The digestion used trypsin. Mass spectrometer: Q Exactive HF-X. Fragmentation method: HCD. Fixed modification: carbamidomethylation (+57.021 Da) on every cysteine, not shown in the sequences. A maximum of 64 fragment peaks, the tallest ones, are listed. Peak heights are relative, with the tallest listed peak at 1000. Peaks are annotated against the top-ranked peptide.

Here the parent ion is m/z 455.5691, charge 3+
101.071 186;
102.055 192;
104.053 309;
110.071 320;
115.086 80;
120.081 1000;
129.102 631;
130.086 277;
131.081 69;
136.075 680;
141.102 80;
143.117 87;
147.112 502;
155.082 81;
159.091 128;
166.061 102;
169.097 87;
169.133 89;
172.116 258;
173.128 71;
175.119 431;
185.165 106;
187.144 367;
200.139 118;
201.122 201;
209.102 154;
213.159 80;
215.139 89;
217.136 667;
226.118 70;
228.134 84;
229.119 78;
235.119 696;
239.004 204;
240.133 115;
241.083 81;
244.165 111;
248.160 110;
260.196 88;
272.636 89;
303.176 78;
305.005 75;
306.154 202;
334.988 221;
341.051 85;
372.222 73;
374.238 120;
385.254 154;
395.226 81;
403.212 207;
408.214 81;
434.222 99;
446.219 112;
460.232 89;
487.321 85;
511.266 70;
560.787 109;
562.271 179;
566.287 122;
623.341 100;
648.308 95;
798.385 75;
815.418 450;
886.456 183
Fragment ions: {"y1": 175.119, "y2": 303.176, "y3": 434.222, "y4": 562.271, "y7": 815.418, "y7(2+)": 408.214, "y8": 886.456, "y10(2+)": 560.787, "y3-17(2+)": 209.102, "y7-17": 798.385, "a2": 217.136, "APG internal": 226.118, "PHA internal": 306.154, "PHAP internal": 403.212, "PHAPG internal": 460.232, "Q immonium": 101.071, "M immonium": 104.053, "H immonium": 110.071}
Putative peptide: MIPHAPGVQMQR, high
Modified residues: none; Explained intensity: 32%; Backbone bonds with an ion: 7 of 11; Neutral mass: 1363.685 Da; Order not shown by the fragments: M1-I2, P3-H4, P6-V8